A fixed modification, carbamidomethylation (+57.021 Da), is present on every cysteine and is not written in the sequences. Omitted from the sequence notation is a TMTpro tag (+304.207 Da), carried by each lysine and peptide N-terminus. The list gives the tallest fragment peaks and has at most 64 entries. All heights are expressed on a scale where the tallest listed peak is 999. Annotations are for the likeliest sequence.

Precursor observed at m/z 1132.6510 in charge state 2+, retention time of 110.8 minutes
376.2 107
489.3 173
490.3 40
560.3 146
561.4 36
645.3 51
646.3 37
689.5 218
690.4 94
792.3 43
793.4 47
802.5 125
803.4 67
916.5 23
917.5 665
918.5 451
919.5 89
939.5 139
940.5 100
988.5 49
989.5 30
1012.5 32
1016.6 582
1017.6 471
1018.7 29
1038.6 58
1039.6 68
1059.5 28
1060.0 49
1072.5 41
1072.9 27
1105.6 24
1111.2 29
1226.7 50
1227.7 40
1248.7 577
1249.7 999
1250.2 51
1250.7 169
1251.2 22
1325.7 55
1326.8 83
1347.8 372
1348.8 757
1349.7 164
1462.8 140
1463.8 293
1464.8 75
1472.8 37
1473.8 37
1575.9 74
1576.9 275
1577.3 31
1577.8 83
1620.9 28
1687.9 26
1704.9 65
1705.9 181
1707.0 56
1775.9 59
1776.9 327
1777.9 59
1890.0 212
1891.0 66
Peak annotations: {"645.3": "y7", "792.3": "y8", "939.5": "y9", "1038.6": "y10", "1248.7": "y12", "1347.8": "y13", "1462.8": "y14", "1575.9": "y15", "1704.9": "y16", "1775.9": "y17", "376.2": "b1", "489.3": "b2", "560.3": "b3", "689.5": "b4", "802.5": "b5", "917.5": "b6", "1016.6": "b7", "1226.7": "b9", "1325.7": "b10", "1472.8": "b11", "1687.9": "y16-NH3", "988.5": "a7", "1705.9": "a14", "490.3": "b2 isotope", "561.4": "b3 isotope", "690.4": "b4 isotope", "803.4": "b5 isotope", "918.5": "b6 isotope", "940.5": "y9 isotope", "1017.6": "b7 isotope", "1227.7": "b9 isotope", "1473.8": "b11 isotope"}
Peptide: ALAELDVPIVFFGGTALAR (very strong)
Mass error: -1.2 ppm | Explained intensity: 55% | Backbone bonds with an ion: 11 of 18 | From protein: Ync (KY5_6040, A0A291QHM9) | Protein positions: 33-51 | Taxon: Streptomyces formicae | Precursor neutral mass: 2263.287 Da

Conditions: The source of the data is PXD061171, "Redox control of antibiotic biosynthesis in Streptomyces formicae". The biological source of the sample is Streptomyces formicae. The digestion used trypsin. The peptide ions were fragmented by CID; the mass spectrometer was Orbitrap Eclipse. The fragment scans are low resolution (about ±0.5 m/z).